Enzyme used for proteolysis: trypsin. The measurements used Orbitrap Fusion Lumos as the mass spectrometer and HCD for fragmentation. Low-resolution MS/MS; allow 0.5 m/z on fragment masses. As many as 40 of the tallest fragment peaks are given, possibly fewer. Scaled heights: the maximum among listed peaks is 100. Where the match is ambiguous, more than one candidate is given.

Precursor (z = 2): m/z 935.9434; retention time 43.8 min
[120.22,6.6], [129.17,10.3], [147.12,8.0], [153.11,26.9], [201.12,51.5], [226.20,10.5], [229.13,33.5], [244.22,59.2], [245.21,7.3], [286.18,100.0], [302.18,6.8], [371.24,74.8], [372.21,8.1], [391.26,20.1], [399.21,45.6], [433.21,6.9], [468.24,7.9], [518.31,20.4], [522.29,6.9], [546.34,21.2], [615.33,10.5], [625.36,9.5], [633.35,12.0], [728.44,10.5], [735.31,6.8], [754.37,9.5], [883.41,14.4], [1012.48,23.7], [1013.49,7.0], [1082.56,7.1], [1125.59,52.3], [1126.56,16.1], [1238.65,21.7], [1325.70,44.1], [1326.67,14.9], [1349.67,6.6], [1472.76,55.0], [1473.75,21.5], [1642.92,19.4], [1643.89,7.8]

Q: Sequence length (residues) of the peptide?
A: A total of 16 residues.

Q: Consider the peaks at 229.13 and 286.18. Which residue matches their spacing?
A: Observed 57.05, residue mass 57.02, matched to glycine (G).

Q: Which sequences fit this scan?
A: PMGIFSILEEECMFPK
ID confidence: confident
Next best: none

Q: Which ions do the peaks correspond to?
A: 120.22 -> immonium F, 129.17 -> y1-H2O+, 147.12 -> y1+, 201.12 -> a2+, 226.20 -> y2-H2O+, 229.13 -> b2+, 244.22 -> y2+, 286.18 -> b3+, 371.24 -> a4+, 391.26 -> y3+, 399.21 -> b4+, 518.31 -> a5+, 522.29 -> y4+, 546.34 -> b5+, 615.33 -> b6-H2O+, 625.36 -> y5+, 633.35 -> b6+, 728.44 -> b7-H2O+, 754.37 -> y6+, 883.41 -> y7+, 1012.48 -> y8+, 1013.49 -> y8+ M+1, 1125.59 -> y9+, 1126.56 -> y9+ M+1, 1238.65 -> y10+, 1325.70 -> y11+, 1326.67 -> y11+ M+1, 1349.67 -> b12+, 1472.76 -> y12+, 1473.75 -> y12+ M+1, 1642.92 -> y14+, 1643.89 -> y14+ M+1

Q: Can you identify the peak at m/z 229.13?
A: What appears at m/z 229.13 is b2+, namely the first 2 residues (PM), charge 1+.